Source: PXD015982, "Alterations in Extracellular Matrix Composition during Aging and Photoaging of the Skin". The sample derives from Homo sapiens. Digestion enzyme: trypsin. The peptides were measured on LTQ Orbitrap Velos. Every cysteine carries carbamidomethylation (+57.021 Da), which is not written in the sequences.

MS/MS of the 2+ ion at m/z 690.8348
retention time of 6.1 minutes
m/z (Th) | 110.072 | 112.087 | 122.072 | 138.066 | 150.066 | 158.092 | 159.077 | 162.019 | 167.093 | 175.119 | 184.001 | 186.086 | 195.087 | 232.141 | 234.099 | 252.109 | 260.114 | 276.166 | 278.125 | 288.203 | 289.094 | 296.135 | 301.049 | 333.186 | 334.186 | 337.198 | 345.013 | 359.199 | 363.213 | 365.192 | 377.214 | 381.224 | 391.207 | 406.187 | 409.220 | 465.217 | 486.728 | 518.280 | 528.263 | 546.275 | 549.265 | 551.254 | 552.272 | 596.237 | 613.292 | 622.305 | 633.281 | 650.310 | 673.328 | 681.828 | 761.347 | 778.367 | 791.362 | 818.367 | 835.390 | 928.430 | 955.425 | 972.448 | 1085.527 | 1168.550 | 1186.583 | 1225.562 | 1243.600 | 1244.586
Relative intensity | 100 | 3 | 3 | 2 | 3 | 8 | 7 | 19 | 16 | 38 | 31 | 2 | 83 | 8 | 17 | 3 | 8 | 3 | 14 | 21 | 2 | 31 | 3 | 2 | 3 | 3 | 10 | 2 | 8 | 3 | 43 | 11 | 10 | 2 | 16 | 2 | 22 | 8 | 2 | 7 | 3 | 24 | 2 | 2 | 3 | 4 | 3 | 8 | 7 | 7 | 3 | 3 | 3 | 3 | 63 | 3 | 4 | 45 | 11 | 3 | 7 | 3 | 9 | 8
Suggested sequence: HGTIHGQTGDTTR, 99%
Modified residues: none; Chemical formula: C55H89N21O21; Calculated mass: 1379.6542 Da; Precursor error: +0.6 ppm; Backbone bonds with an ion: 11 of 12; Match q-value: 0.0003; Measured neutral mass: 1379.655 Da; Order not shown by the fragments: G9-D10
Interpreted peaks: imm(H) (110.072); imm(R-NH3) (112.087); y1-NH3 (158.092); GT internal (159.077); a2 (167.093); y1 (175.119); GQ internal (186.086); b2 (195.087); y2 (276.166); b3-H2O (278.125); b3 (296.135); y3-H2O (359.199); y3 (377.214); a4 (381.224); b4-H2O (391.207); b4 (409.220); y9²⁺ (486.728); a5 (518.280); b5-H2O (528.263); b5 (546.275); y5 (549.265); y12²⁺ (622.305); y6-NH3 (633.281); y6 (650.310); p-H2O²⁺ (681.828); y7-NH3 (761.347); y7 (778.367); y8-NH3 (818.367); y8 (835.390); y9-NH3 (955.425); y9 (972.448); y10 (1085.527); y11 (1186.583); y12 (1243.600)